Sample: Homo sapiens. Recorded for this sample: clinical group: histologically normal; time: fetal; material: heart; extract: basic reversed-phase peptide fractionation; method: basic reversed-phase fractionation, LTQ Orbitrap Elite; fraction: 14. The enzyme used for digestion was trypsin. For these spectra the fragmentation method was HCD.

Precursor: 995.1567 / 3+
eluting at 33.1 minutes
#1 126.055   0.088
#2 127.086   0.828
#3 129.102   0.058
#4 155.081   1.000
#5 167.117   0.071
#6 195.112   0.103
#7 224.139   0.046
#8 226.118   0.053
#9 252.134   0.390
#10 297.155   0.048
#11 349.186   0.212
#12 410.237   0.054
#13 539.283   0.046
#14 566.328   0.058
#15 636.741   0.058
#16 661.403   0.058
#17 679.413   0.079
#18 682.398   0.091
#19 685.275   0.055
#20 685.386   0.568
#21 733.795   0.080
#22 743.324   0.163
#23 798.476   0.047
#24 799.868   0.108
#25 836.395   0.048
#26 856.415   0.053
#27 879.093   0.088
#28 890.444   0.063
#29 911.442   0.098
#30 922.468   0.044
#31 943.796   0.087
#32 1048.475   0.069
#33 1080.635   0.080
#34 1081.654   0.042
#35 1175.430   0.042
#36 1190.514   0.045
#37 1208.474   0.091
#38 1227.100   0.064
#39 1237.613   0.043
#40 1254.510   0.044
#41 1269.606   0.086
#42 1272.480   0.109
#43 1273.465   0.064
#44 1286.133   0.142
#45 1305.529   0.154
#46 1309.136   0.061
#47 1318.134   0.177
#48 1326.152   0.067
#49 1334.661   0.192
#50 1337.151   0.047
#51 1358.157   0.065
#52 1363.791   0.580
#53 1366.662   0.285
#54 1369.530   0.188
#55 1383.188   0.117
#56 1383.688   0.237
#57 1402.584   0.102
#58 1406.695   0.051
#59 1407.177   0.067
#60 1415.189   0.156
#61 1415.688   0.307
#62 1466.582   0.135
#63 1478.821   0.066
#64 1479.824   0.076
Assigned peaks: y6 (685.386) | y7 +I (798.476) | y10 +GPK (1080.635) | y13 +PSV (1363.791) | y13++ (682.398) | y14 +D (1478.821) | y23++ (1269.606) | y24++ +P (1318.134) | y25++ +P (1366.662) | y25+++ (911.442) | y26++ +P (1415.189) | y26+++ (943.796) | b2 +GP (155.081) | b3 +P (252.134) | b4 +P (349.186) | y1-H2O (129.102) | y23-CH4SO++ (1237.613) | y24-CH4SO++ (1286.133) | y24-H2O++ (1309.136) | y25-CH4SO++ (1334.661) | y25-NH3++ (1358.157) | y26-CH4SO++ (1383.188) | a2 (127.086) | a3 (224.139) | PP-CO internal (167.117) | PP internal (195.112) | PQ internal (226.118) | PQA internal (297.155) | IPQA internal (410.237) | PQALE internal (539.283) | PSVGPK internal (566.328) | y26-CH4SO++ isotope (1383.688) | y26++ isotope (1415.688) | y14 isotope (1479.824)
What it could be:
* GPPPPPGDENREM[+15.9949]DDPSVGPKIPQALEK (fairly confident, 90%)
PTMs: oxidation on M13
Molecular formula: C128H203N35O45S
Matched intensity: 73%
Protein: Splicing factor 3B subunit 2 (SF3B2, Q13435)
Residues: 248-275
Species: Homo sapiens
Observed mass: 2982.448 Da
Residues the ladder does not order: G1-P2, P6-D14, P16-V18, G19-K21, P23-K28